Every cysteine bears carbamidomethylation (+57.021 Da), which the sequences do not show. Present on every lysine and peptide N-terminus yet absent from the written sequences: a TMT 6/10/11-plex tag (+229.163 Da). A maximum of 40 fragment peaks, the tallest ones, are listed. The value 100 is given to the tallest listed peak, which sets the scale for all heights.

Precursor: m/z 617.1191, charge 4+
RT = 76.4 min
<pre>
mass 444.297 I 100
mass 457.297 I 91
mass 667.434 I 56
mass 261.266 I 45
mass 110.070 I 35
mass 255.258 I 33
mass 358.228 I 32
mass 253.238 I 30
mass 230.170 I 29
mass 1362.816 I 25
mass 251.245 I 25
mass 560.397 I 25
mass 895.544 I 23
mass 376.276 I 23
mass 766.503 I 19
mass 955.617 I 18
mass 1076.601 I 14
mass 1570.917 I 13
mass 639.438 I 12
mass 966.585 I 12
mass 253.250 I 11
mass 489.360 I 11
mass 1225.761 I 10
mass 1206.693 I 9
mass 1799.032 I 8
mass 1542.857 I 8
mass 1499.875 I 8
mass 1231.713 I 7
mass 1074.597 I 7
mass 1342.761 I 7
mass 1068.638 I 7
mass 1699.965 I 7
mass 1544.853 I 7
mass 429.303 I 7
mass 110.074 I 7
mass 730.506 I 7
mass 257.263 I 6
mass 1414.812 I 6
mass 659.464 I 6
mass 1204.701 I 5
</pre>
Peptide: QVPLVEAHHNRPQAVALK
Match confidence: confident
Theoretical neutral mass: 2464.4432 Da
Precursor mass error: +1.6 ppm
Share of listed intensity explained: 59%
Bonds covered: 14 of 17
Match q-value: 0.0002
Neutral mass: 2464.447 Da
Fragment matches: 110.070 immonium H, 230.170 cleaved tag, 358.228 b1+, 376.276 y1+, 429.303 a2+, 457.297 b2+, 489.360 y2+, 560.397 y3+, 639.438 a4+, 659.464 y4+, 667.434 b4+, 730.506 y5+, 766.503 b5+, 895.544 b6+, 955.617 y7+, 966.585 b7+, 1225.761 y9+, 1362.816 y10+, 1499.875 y11+, 1570.917 y12+, 1699.965 y13+, 1799.032 y14+

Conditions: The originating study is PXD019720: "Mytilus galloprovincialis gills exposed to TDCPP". The sample was taken from Mytilus galloprovincialis. Recorded for this sample: run type: fraction series; material: gills; mixed conditions: control, solvent control (acetone) and TDCPP 10 µg/L at 7 and 28 days; extract: high pH reversed-phase peptide fraction; fraction: fraction 7. Protease: trypsin. The instrument in this experiment was LTQ Orbitrap Elite.